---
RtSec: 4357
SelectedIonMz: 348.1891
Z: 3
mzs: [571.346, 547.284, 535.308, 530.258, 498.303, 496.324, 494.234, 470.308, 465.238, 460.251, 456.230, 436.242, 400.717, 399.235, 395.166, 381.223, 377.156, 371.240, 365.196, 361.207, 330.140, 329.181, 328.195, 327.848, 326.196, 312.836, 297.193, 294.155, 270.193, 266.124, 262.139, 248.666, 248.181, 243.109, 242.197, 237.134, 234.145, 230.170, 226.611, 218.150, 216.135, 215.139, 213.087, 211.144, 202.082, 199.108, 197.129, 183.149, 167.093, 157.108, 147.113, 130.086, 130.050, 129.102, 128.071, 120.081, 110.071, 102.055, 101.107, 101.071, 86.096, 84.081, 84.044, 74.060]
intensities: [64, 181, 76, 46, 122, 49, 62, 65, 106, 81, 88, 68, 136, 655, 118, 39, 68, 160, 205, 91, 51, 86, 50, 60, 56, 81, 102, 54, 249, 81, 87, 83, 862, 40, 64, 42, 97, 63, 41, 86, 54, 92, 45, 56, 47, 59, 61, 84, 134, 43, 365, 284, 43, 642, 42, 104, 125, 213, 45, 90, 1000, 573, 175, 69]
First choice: LEAH[Carbamidomethyl]VTTSK
Reliability: very likely
Chemical formula: C44H75N13O16 | Precursor mass error: -0.0 ppm | Share of listed intensity explained: 50% | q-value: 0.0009 | Neutral mass: 1041.545 Da | Residues the ladder does not order: none
Identified fragments:
y1 2+: 74.060
immonium E-H2O: 84.044
immonium K-NH3: 84.081
immonium L/I: 86.096
immonium K: 101.107
immonium E: 102.055
immonium H: 110.071
y1-H2O: 129.102
y1-NH3: 130.086
y1: 147.113
a2: 215.139
y2-H2O: 216.135
y2: 234.145
y6 2+: 365.196
int. EAH[Carbamidomethyl]-H2O: 377.156
int. EAH[Carbamidomethyl]: 395.166
y7 2+: 400.717
y4: 436.242
y8-H2O 2+: 456.230
y8 2+: 465.238
int. EAH[Carbamidomethyl]V: 494.234
y5: 535.308

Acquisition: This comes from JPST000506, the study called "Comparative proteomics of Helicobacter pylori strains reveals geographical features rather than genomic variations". Conditions of this sample: organism: Helicobacter pylori. Proteolysis: trypsin.